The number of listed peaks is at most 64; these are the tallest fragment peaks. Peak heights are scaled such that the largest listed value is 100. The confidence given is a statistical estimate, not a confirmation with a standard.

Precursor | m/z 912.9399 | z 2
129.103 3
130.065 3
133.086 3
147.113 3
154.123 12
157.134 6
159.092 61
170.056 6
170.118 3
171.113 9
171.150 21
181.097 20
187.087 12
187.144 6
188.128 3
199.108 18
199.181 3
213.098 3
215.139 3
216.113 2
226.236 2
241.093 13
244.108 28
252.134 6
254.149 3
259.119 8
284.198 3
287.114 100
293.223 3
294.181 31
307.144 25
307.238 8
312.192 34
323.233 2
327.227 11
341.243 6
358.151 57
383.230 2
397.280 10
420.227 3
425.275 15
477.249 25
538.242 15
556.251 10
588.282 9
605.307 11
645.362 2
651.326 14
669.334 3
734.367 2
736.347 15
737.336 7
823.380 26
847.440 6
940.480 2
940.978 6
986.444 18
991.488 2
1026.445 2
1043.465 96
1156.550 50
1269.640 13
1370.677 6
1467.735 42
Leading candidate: [Carbamyl]-GWAPTLIGYSMQGLC[Carbamidomethyl]K [85%]; or other [15%]
Mods: carbamylation on the N-terminus and carbamidomethylation on C15
Precursor error: -2.5 ppm
Intensity explained: 80%
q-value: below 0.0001
Order taken from the database: G1-W2
Interpreted peaks: b2+ = 287.114, y9+ = 1043.465, immonium W = 159.092, b3+ = 358.151, y10+ = 1156.550, y13+ = 1467.735, internal-PTL = 312.192, internal-PTL-H2O = 294.181, y7+ = 823.380, y4+ = 477.249, y2+ = 307.144, internal-PT-H2O = 181.097, internal-PT = 199.108, y8+ = 986.444, y6+ = 736.347, internal-PTLI = 425.275, b5-H2O+ = 538.242, b6-H2O+ = 651.326, y11+ = 1269.640, y5+ = 605.307, b5+ = 556.251, y5-NH3+ = 588.282, internal-IG = 171.113, a2+ = 259.119, y12+ = 1370.677, internal-TL-CO = 187.144, internal-TL = 215.139, y1+ = 147.113, internal-LIG = 284.198, y1-H2O+ = 129.103, b6+ = 669.334, y3+ = 420.227, y9-NH3+ = 1026.445, y13++ = 734.367, internal-APTL = 383.230, internal-PTLIGY = 645.362

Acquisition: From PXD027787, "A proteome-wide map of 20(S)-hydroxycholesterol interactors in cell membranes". Species of origin: Mus musculus. The enzyme used for digestion was trypsin. Ion dissociation was performed by HCD.